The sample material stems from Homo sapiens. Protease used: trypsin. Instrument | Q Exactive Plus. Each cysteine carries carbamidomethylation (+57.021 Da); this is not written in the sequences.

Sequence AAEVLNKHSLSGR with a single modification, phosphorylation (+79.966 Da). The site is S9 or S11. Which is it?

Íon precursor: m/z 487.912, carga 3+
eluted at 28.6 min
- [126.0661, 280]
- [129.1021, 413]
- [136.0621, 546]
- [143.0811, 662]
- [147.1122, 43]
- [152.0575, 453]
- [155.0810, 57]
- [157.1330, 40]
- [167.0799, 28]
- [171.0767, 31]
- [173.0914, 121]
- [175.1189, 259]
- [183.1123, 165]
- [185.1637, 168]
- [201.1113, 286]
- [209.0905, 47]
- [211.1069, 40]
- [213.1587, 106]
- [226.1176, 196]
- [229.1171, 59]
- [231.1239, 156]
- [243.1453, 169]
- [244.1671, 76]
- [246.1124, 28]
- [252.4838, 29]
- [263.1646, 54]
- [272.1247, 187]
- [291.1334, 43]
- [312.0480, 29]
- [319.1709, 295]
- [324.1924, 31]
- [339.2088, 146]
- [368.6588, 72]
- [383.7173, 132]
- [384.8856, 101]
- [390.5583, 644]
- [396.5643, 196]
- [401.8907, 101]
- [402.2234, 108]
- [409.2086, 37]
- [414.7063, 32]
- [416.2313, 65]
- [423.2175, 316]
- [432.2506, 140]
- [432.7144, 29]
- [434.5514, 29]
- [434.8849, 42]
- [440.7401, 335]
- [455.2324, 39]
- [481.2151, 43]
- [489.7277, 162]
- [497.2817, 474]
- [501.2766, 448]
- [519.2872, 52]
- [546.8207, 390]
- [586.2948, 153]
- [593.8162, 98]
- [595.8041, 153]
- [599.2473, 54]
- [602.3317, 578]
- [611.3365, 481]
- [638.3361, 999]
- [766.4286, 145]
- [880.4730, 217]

The position is S9, as in AAEVLNKHS[Phospho]LSGR. y3 at 319.1709 and y4 at 432.2506 can be explained by S9 but not by S11.

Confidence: 99%
Peak identities: [(143.0811, "b2"), (175.1189, "y1"), (185.1637, "internal-VL-CO"), (211.1069, "internal-EV-H2O"), (213.1587, "internal-VL"), (229.1171, "internal-EV"), (243.1453, "internal-NK"), (272.1247, "b3"), (319.1709, "y3"), (368.6588, "y6++"), (383.7173, "y7-H3PO4++"), (432.2506, "y4"), (440.7401, "y8-H3PO4++"), (481.2151, "y8-NH3++"), (489.7277, "y8++"), (497.2817, "y9-H3PO4++"), (501.2766, "y5-H3PO4"), (546.8207, "y10-H3PO4++"), (595.8041, "y10++"), (599.2473, "y5"), (611.3365, "y11-H3PO4++"), (638.3361, "y6-H3PO4"), (766.4286, "y7-H3PO4"), (880.4730, "y8-H3PO4")]